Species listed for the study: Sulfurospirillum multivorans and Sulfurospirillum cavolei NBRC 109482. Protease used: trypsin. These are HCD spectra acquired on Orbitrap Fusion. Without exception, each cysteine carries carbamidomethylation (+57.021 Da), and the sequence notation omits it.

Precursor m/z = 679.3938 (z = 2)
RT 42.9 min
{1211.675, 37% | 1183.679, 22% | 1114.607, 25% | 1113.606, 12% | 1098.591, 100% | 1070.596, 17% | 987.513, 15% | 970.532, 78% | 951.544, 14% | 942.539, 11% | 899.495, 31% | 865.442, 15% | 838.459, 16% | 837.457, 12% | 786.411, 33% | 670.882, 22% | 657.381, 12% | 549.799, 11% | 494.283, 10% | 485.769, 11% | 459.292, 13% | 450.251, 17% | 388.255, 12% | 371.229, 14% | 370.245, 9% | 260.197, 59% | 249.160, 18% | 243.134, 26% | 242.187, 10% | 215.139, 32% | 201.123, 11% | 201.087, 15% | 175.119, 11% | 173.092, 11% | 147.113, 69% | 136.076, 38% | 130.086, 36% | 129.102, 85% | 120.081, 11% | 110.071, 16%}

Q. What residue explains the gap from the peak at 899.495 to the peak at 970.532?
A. For a gap of 71.037, the match is alanine (A), with residue mass 71.037.

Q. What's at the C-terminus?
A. K (lysine).

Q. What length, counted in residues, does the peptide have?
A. Number of residues: 12.

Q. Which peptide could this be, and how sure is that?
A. TSAIRQELAQLK
Confidence: 98%

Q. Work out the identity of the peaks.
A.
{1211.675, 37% b11 | 1183.679, 22% a11 | 1114.607, 25% ? | 1113.606, 12% ? | 1098.591, 100% b10 | 1070.596, 17% a10 | 987.513, 15% ? | 970.532, 78% b9 | 951.544, 14% ? | 942.539, 11% a9 | 899.495, 31% b8 | 865.442, 15% ? | 838.459, 16% ? | 837.457, 12% ? | 786.411, 33% b7 | 670.882, 22% parent-NH3^2 | 657.381, 12% ? | 549.799, 11% b10^2 | 494.283, 10% ? | 485.769, 11% b9^2 | 459.292, 13% y4 | 450.251, 17% b8^2 | 388.255, 12% y3 | 371.229, 14% y3-NH3 | 370.245, 9% y3-H2O | 260.197, 59% y2 | 249.160, 18% ? | 243.134, 26% int(EL) | 242.187, 10% y2-H2O | 215.139, 32% int(EL-CO) | 201.123, 11% ? | 201.087, 15% ? | 175.119, 11% ? | 173.092, 11% ? | 147.113, 69% y1 | 136.076, 38% ? | 130.086, 36% y1-NH3 | 129.102, 85% y1-H2O | 120.081, 11% ? | 110.071, 16% ?}

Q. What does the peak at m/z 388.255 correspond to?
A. The ion observed at m/z 388.255 is y3. It represents the last 3 residues (QLK), charge 1+.